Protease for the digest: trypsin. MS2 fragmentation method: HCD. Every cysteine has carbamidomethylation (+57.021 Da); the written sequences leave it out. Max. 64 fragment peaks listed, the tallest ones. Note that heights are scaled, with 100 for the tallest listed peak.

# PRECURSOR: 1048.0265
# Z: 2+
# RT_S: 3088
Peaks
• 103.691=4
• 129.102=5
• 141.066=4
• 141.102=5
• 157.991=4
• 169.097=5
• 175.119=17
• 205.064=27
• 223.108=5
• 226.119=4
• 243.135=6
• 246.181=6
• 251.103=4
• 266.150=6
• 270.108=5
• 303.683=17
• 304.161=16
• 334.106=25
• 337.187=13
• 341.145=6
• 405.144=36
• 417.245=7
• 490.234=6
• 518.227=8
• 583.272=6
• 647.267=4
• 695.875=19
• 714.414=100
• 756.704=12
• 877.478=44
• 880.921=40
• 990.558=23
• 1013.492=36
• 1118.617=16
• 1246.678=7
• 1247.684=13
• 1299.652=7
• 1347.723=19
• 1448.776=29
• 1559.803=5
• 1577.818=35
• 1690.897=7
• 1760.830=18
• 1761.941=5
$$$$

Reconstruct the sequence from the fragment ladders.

From precursor m/z 1048.0265 and charge 2+, the neutral mass comes to 2094.038 Da.

y ladder as read from the C-terminus, with water plus a proton (19.018) as the base:
y1 175.119: +156.101 = R
y2 304.161: +129.042 = E
y3 417.245: +113.084 = L/I
y? 714.414: +297.169 = an unassigned stretch
y? 877.478: +163.064 = Y
y? 990.558: +113.080 = L/I
y? 1118.617: +128.059 = Q
y? 1246.678: +128.061 = Q
y? 1347.723: +101.045 = T
y? 1448.776: +101.053 = T
y? 1577.818: +129.042 = E
y? 1690.897: +113.079 = L/I
y? 1761.941: +71.044 = A
Intact peptide (MH+) less the final y ion: 333.10 = possibly M(+15.99) + W (order not shown)

b series (read from the N-terminus; start 1.007, a proton):
b2 205.064: +204.057 = possibly G + M(+15.99) (order not shown)
b3 334.106: +129.042 = E
b4 405.144: +71.038 = A
b5 518.227: +113.083 = L/I
b6 647.267: +129.040 = E

Partial sequence: [204.057]EALETTQQLY[297.169]LER. L is written for L/I.

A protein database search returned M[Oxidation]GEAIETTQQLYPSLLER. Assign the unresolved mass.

204.057 = M[Oxidation]G (calculated 204.057)
297.169 = PSL (calculated 297.169)
Its calculated mass is 2094.030 Da, and the precursor gives 2094.038.

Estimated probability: 99%
Peaks accounted for: 141.07 (b(2)-CH4SO+), 175.12 (y(1)+), 205.06 (b(2)+), 243.14 (internal-IE), 270.11 (b(3)-CH4SO+), 304.16 (y(2)+), 334.11 (b(3)+), 341.15 (b(4)-CH4SO+), 405.14 (b(4)+), 417.25 (y(3)+), 490.23 (a(5)+), 518.23 (b(5)+), 583.27 (b(6)-CH4SO+), 647.27 (b(6)+), 714.41 (y(6)+), 877.48 (y(7)+), 990.56 (y(8)+), 1118.62 (y(9)+), 1246.68 (y(10)+), 1347.72 (y(11)+), 1448.78 (y(12)+), 1559.80 (y(13)-H2O+), 1577.82 (y(13)+), 1690.90 (y(14)+), 1761.94 (y(15)+)